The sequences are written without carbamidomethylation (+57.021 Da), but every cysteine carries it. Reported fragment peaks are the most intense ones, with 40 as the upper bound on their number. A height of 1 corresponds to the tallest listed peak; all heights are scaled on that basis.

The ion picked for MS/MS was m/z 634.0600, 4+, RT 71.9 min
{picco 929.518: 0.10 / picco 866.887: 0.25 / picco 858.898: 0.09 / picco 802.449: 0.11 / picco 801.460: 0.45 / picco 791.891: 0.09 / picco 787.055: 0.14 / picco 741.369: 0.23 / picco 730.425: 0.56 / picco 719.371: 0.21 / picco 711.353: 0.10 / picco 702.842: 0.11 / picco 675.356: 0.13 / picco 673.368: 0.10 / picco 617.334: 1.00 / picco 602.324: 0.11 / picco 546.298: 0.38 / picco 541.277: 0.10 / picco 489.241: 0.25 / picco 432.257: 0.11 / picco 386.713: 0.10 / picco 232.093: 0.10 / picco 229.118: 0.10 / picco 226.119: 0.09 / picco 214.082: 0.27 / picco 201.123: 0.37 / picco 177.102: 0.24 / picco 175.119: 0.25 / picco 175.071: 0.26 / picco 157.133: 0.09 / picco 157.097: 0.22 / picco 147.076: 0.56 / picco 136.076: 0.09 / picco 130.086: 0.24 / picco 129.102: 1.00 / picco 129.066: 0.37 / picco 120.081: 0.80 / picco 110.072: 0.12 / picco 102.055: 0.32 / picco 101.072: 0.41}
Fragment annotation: y(3) 432.257 | y(4) 546.298 | y(5) 617.334 | y(6) 730.425 | y(7) 801.460 | y(8) 929.518 | y(21)^3 787.055 | b(2) 175.071 | b(3) 232.093 | b(16)^2 866.887 | y(1)-H2O 129.102 | y(1)-NH3 130.086 | b(3)-H2O 214.082 | a(2) 147.076 | imm(Q) 101.072 | imm(E) 102.055 | imm(F) 120.081
Possible peptides:
1) SSGFSGKGFKFDETEQALANERK [good, 90%]
Theoretical neutral mass: 2532.2245 Da; Error: -5.4 ppm; Bond coverage: 8 of 22; Species: Homo sapiens; Residues the ladder does not order: F4-E15, E21-K23

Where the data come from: Species: Homo sapiens. Digestion enzyme: trypsin. Method used for fragmentation: HCD.